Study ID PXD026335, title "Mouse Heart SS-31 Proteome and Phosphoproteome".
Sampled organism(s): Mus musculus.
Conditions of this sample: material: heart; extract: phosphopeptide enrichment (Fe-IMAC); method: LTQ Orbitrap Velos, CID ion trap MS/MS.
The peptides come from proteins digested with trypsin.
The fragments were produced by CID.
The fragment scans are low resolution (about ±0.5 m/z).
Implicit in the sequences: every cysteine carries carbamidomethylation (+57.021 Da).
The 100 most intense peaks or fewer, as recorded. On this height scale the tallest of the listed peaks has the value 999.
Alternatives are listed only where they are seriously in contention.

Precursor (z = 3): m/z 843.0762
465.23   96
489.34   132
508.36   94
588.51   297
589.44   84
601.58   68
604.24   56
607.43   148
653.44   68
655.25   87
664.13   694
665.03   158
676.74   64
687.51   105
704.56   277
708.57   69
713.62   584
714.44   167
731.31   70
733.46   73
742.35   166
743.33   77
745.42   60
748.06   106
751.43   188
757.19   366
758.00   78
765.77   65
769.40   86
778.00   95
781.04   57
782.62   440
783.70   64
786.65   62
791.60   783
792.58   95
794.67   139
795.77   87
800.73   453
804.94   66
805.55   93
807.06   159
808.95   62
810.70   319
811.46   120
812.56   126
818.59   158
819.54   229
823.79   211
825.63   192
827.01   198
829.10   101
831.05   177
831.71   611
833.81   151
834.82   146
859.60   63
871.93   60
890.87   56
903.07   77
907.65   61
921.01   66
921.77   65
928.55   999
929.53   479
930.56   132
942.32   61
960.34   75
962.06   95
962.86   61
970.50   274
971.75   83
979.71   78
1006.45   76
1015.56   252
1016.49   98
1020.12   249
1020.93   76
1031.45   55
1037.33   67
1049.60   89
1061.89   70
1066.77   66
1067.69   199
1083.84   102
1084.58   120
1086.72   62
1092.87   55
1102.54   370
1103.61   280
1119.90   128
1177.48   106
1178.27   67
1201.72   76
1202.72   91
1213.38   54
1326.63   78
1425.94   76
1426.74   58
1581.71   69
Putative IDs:
  RGTPPET[Phospho]PPEALVSSPGSVVQADR | 0.50
  RGT[Phospho]PPETPPEALVSSPGSVVQADR | 0.50
Fragment assignments, assuming the first:
489.34  y(4)
588.51  y(5)
687.51  y(6)
831.71  y(8)
928.55  y(9)
1015.56  y(10)
508.36  y(10)(2+)
1102.54  y(11)
1201.72  y(12)
601.58  y(12)(2+)
819.54  b(7)
607.43  b(11)(2+)
1326.63  b(12)
664.13  b(12)(2+)
713.62  b(13)(2+)
757.19  b(14)(2+)
800.73  b(15)(2+)
921.01  b(18)(2+)
970.50  b(19)(2+)
1020.12  b(20)(2+)
1119.90  b(22)(2+)
818.59  b(8)-H3PO4
704.56  b(13)-H2O(2+)
748.06  b(14)-H2O(2+)
751.43  b(15)-H3PO4(2+)
791.60  b(15)-H2O(2+)
871.93  b(18)-H3PO4(2+)
810.70  precursor-H3PO4(3+)
589.44  y(5)+i
929.53  y(9)+i
1016.49  y(10)+i
1103.61  y(11)+i